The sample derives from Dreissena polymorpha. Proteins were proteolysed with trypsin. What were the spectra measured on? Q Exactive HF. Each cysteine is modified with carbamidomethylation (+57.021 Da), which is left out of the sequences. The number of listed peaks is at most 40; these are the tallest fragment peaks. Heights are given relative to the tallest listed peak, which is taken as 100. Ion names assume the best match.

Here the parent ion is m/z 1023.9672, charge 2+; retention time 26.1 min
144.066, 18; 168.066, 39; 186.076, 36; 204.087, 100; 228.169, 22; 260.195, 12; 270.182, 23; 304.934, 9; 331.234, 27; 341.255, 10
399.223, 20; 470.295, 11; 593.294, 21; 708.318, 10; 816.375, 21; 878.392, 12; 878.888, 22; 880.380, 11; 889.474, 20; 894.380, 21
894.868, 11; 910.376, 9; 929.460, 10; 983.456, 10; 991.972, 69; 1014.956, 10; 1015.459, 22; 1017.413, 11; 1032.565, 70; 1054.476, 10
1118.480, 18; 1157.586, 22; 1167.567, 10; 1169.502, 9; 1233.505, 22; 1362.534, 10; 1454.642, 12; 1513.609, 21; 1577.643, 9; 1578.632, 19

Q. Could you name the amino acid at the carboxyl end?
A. It is lysine (K).

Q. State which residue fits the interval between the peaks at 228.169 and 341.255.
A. Gap 113.086: leucine or isoleucine (L/I), residue mass 113.084.

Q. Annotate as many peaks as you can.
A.
- 228.169: b2
- 260.195: y2
- 331.234: y3
- 341.255: b3
- 470.295: b4
- 593.294: y5
- 708.318: y6
- 816.375: y8-CH4SO
- 878.392: y16-CH4SO 2+
- 878.888: y16-CH4SO 2+ isotope
- 880.380: y8
- 894.380: b16 2+
- 910.376: y16 2+
- 929.460: b8
- 991.972: prec-CH4SO 2+
- 1014.956: prec-H2O 2+
- 1015.459: prec-NH3 2+
- 1017.413: y9
- 1054.476: y10-CH4SO
- 1118.480: y10
- 1167.567: b10
- 1169.502: y11-CH4SO
- 1233.505: y11
- 1362.534: y12
- 1454.642: b13
- 1577.643: y14

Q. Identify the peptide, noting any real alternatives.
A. VKLESQEDTHGDDM[+15.9949]DALK - high